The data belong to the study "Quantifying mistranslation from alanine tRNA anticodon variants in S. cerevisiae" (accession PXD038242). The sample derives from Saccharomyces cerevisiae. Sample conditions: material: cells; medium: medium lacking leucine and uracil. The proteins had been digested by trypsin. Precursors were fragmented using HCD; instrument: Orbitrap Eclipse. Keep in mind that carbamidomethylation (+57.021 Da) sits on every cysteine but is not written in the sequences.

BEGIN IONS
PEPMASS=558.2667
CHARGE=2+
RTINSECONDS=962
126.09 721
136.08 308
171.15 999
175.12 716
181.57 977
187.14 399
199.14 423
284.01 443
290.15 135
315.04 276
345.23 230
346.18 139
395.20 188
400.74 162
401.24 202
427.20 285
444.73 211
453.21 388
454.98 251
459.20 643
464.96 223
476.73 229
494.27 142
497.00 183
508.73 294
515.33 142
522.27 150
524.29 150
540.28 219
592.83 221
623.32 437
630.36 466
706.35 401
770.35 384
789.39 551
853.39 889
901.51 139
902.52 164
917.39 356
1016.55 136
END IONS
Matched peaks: 175.12 = y1 +R, 290.15 = y2 +D, 453.21 = y3 +Y, 623.32 = y4 +K[+42.0106], 770.35 = y5 +M[+15.9949], 917.39 = y6 +M[+15.9949], 459.20 = y6^2+, 508.73 = y7^2+ +V, 199.14 = b2 +VV, 346.18 = b3 +M[+15.9949], 706.35 = y5-64, 853.39 = y6-64, 427.20 = y6-64^2+, 476.73 = y7-64^2+, 171.15 = a2, 126.09 = imm. K(ac)-17, 136.08 = imm. Y
Sequence: VVM[+15.9949]M[+15.9949]K[+42.0106]YDR
Confidence in the match: high, 99%
Close rivals: none found
Molecular formula: C47H78N12O15S2
Theoretical neutral mass: 1114.5151 Da
Error: +3.4 ppm
Bond coverage: 7 of 7
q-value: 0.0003
From protein: DNA-directed RNA polymerase II subunit RPB1 (RPO21, P04050)
Protein positions: 1282-1289
Precursor neutral mass: 1114.519 Da